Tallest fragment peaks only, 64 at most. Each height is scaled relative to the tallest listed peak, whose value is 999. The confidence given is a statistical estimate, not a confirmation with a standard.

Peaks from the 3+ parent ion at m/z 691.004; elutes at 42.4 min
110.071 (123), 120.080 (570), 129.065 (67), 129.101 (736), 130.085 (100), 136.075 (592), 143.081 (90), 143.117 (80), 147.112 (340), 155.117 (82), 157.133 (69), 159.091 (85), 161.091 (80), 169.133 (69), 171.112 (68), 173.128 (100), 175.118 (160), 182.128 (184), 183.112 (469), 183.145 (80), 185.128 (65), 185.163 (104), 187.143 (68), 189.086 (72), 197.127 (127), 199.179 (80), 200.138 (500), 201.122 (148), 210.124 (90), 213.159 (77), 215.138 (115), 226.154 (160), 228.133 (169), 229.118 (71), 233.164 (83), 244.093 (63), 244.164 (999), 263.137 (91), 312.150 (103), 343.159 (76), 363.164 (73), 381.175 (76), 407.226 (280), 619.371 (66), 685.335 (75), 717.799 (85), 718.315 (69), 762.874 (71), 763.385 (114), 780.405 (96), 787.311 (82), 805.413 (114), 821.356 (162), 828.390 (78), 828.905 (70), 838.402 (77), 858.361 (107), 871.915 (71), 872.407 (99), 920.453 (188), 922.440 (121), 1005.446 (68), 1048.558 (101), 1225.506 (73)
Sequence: QVTSMEEAFKDADIVYPK
Match confidence: 99%
Mods: none
Chemical formula: C92H143N21O31S
Calculated mass: 2069.9980 Da
Backbone bonds with an ion: 9 of 17
Labelled peaks:
- imm. F, 120.080
- y_1-H2O+, 129.101
- y_1-NH3+, 130.085
- imm. Y, 136.075
- y_1+, 147.112
- int TS-CO, 161.091
- int VT-CO, 173.128
- int VT-H2O, 183.112
- int IV-CO, 185.163
- int TS, 189.086
- a_2+, 200.138
- int VT, 201.122
- b_2-H2O+, 210.124
- int IV, 213.159
- y_2-H2O+, 226.154
- b_2+, 228.133
- int DI, 229.118
- y_2+, 244.164
- int VY, 263.137
- b_3-NH3+, 312.150
- y_3+, 407.226
- y_5+, 619.371
- p-NH3+++, 685.335
- y_13++, 762.874
- y_14++, 828.390
- b_8-H2O+, 858.361
- y_15++, 871.915
- y_16++, 922.440
- y_9+, 1048.558

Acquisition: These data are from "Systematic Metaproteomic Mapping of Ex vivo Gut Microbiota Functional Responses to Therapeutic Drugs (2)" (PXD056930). Experimental condition: organism: human gut metagenome; material: feces (ex vivo cultured gut microbiota). The peptides result from digestion with trypsin. Measured on Orbitrap Exploris 480 (HCD).